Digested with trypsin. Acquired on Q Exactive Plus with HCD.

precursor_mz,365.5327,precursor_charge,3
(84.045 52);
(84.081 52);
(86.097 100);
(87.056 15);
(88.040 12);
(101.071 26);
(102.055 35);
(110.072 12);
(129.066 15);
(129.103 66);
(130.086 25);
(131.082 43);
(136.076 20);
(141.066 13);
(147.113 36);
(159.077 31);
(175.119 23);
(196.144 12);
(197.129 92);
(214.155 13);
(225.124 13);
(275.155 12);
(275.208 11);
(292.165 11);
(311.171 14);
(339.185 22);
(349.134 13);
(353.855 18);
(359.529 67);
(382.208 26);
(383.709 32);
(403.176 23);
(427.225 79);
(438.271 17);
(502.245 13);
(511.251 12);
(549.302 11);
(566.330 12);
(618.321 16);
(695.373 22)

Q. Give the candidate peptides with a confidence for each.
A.
  QLSAEQYKK [high, 99%]

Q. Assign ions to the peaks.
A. 84.05 = imm E-H2O, 84.08 = imm K-NH3, 86.10 = imm L/I, 101.07 = a1, 102.06 = imm E, 129.10 = y1-H2O, 130.09 = y1-NH3, 131.08 = int(SA-CO), 136.08 = imm Y, 141.07 = int(SA-H2O), 147.11 = y1, 159.08 = int(SA), 214.16 = a2, 225.12 = b2-NH3, 275.16 = y4-NH3²⁺, 275.21 = y2, 292.17 = int(YK), 311.17 = b3-H2O, 339.19 = y5-H2O²⁺, 359.53 = precursor-H2O³⁺, 382.21 = b4-H2O, 383.71 = y6²⁺, 427.23 = y7²⁺, 438.27 = y3, 511.25 = b5-H2O, 549.30 = y4-NH3, 566.33 = y4, 695.37 = y5

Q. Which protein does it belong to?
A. Drosophila dodeca-satellite protein 1 (Dp1, Q9U982), residues 232 to 240.

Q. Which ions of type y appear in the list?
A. y1, y2, y3, y4, y5, y6 and y7.

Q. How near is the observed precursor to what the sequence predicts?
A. Expected m/z 365.5329; deviation -0.5 ppm.

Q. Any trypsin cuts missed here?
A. 1 found, after K8.